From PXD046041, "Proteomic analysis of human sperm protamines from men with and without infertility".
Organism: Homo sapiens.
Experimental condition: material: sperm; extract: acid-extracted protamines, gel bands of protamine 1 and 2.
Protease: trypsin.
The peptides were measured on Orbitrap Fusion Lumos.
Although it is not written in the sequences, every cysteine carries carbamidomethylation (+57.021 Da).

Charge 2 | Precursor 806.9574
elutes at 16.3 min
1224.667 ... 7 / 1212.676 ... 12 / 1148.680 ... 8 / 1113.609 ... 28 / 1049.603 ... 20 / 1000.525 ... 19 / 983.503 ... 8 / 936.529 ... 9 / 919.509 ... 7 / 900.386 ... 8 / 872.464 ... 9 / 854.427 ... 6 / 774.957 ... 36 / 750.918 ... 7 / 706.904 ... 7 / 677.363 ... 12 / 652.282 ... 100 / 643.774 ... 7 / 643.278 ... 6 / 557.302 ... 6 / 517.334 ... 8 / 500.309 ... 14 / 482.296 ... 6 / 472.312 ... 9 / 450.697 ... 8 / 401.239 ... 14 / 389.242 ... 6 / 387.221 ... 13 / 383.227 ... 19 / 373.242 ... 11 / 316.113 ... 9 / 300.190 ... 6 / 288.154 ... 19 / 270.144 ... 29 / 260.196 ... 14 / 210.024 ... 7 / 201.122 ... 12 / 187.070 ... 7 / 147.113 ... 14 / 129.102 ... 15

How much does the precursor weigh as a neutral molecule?
Neutral mass: 1611.900 Da; formula: (m/z − 1.00728) × 2.

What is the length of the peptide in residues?
It has 14 residues.

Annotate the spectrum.
mz,ion
129.102,y1-H2O
147.113,y1
201.122,b2
260.196,y2
270.144,b3-H2O
288.154,b3
300.190,internal SLV
373.242,a4
383.227,b4-H2O
387.221,internal SSLV
389.242,y3
401.239,b4
472.312,a5
482.296,b5-H2O
500.309,b5
517.334,y4
557.302,y9²⁺
677.363,b12²⁺
706.904,y12²⁺
774.957,p-CH4SO²⁺
872.464,y7
936.529,y8-CH4SO
983.503,y8-NH3
1000.525,y8
1049.603,y9-CH4SO
1113.609,y9
1148.680,y10-CH4SO
1212.676,y10
1224.667,b11

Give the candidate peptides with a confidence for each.
LSSLVIQM[+15.9949]AHKEIK (confident, 99%)

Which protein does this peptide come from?
A-kinase anchor protein 4 (AKAP4, Q5JQC9), residues 224 to 237.

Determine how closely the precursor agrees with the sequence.
Compared with the calculated m/z (806.9582), the error amounts to -1.0 ppm.

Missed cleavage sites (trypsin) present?
1 skipped, after K11.